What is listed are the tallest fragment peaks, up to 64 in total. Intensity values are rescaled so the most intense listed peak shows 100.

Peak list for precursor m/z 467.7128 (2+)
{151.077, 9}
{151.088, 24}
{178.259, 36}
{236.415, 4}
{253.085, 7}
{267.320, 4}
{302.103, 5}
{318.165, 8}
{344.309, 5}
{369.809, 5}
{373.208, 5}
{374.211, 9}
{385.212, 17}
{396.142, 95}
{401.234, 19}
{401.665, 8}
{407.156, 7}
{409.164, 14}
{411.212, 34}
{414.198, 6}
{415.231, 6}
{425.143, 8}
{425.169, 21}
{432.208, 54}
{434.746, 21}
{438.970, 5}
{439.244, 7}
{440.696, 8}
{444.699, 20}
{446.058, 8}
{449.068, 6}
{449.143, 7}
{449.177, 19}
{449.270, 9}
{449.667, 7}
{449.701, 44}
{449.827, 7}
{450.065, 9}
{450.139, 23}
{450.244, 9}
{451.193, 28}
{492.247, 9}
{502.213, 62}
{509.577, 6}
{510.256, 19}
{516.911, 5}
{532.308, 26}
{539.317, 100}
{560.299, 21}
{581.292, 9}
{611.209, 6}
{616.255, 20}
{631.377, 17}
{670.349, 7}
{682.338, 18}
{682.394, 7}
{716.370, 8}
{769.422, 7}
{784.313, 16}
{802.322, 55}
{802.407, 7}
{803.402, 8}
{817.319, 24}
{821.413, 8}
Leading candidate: [Gln->pyro-Glu]-QPSTIATSM[Oxidation]
Certainty: 90%
Elemental formula: C38H63N9O16S; Monoisotopic mass: 933.4113 Da; Precursor error: -0.3 ppm; Explained intensity: 8%; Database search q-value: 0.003; Species: Homo sapiens; Observed mass: 933.411 Da; Stretches of unproven order: Q1-I5, S8-M9
Fragment matches: y4 425.169 | b5 510.256 | b7 682.338 | b5-H2O 492.247 | b6 581.292 | y4-H2O 407.156 | y2 253.085

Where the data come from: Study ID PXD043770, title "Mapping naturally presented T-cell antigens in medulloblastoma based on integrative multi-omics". This sample is of Homo sapiens origin. Conditions of this sample: material: brain tumor tissue; clinical group: medulloblastoma; extract: HLA class I immunoprecipitation (W6/32). Data were acquired on peptides that had not been treated with a protease. Data were collected with CID fragmentation on Orbitrap Fusion Lumos.